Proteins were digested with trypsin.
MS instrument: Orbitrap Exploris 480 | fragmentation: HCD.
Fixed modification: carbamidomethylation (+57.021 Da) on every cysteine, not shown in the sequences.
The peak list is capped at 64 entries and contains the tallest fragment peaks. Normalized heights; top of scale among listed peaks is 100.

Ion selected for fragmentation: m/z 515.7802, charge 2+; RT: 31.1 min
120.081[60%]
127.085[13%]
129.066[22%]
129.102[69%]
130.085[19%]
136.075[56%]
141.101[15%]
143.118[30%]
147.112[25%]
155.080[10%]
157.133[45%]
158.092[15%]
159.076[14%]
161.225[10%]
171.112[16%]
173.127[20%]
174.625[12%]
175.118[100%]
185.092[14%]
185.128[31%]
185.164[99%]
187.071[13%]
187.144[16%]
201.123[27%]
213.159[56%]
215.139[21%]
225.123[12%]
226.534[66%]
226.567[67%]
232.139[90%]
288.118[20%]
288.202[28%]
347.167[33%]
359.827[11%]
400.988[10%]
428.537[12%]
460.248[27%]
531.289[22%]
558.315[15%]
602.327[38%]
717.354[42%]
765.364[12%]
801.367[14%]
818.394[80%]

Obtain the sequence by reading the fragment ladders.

Precursor m/z = 515.7802, charge = 2+, neutral mass = 1029.546 Da.

Starting from water plus a proton (19.018), the y series reads from the C-terminus:
y1 175.118: +156.100 = R
y2 232.139: +57.021 = G
y3 347.167: +115.028 = possibly D
y4 460.248: +113.081 = L/I
y5 531.289: +71.041 = A
y6 602.327: +71.038 = A
y7 717.354: +115.027 = D
y8 818.394: +101.040 = T
Last y ion to MH+: 212.16 = possibly L/I + V (order not shown)

That gives <212.16>TDAAL<115.028>GR; these steps do not settle the rest. Any L could be I.

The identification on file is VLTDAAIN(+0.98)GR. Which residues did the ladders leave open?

VL accounts for the 212.16 gap (calc. 212.152).
N(+0.98) accounts for the 115.028 gap (calc. 115.027).
The peptide's calculated mass is 1029.545 Da.

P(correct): 0.99
Ions assigned: y1 (175.118), y2 (232.139), y3 (347.167), y4 (460.248), y5 (531.289), y6 (602.327), y7 (717.354), y8 (818.394), b2 (213.159), y1-17 (158.092), y8-17 (801.367), a2 (185.164), internal AI-28 (157.133), internal DA-28 (159.076), internal AI (185.128), internal DA (187.071), internal LT-28 (187.144), internal LT (215.139), internal TDA (288.118)